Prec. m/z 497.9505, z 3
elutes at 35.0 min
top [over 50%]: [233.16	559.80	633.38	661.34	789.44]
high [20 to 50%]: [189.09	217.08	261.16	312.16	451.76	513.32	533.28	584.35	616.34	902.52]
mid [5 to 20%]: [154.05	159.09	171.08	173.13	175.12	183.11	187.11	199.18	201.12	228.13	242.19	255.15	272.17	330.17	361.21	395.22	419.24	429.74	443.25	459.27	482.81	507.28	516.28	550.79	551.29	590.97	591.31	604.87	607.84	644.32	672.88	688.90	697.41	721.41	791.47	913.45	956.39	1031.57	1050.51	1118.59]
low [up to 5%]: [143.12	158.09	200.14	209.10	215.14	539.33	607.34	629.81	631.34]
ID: FIISEIKQNFPR, 99%
Explained intensity: 67%
Cleavages seen: 11 of 11
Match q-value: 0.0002
Source protein: ERBB-3 BINDING PROTEIN 1 (EBP1, Q96327)
Protein's organism: Arabidopsis thaliana
Measured neutral mass: 1490.830 Da
Residues whose order the peaks leave open: none
Assigned peaks:
m/z 175.12: y1
m/z 272.17: y2
m/z 419.24: y3
m/z 533.28: y4
m/z 661.34: y5
m/z 789.44: y6
m/z 395.22: y6 2+
m/z 902.52: y7
m/z 451.76: y7 2+
m/z 1031.57: y8
m/z 516.28: y8 2+
m/z 1118.59: y9
m/z 559.80: y9 2+
m/z 616.34: y10 2+
m/z 672.88: y11 2+
m/z 261.16: b2
m/z 158.09: y1-NH3
m/z 255.15: y2-NH3
m/z 644.32: y5-NH3
m/z 443.25: y7-NH3 2+
m/z 507.28: y8-H2O 2+
m/z 550.79: y9-H2O 2+
m/z 551.29: y9-NH3 2+
m/z 607.34: y10-H2O 2+
m/z 607.84: y10-NH3 2+
m/z 233.16: a2
m/z 173.13: internal-IS-CO
m/z 183.11: internal-IS-H2O
m/z 189.09: internal-SE-CO
m/z 201.12: internal-IS
m/z 217.08: internal-SE
m/z 242.19: internal-IK
m/z 312.16: internal-ISE-H2O
m/z 330.17: internal-ISE

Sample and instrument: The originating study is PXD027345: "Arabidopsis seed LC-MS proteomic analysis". Derived from Arabidopsis thaliana. Sample details: strain: Columbia-0; material: germinating seeds; genotype: wild type; extract: total protein, chloroform/methanol precipitation, tryptic digest. Digestion of the proteins employed trypsin. Spectra were recorded on Q Exactive HF using HCD fragmentation.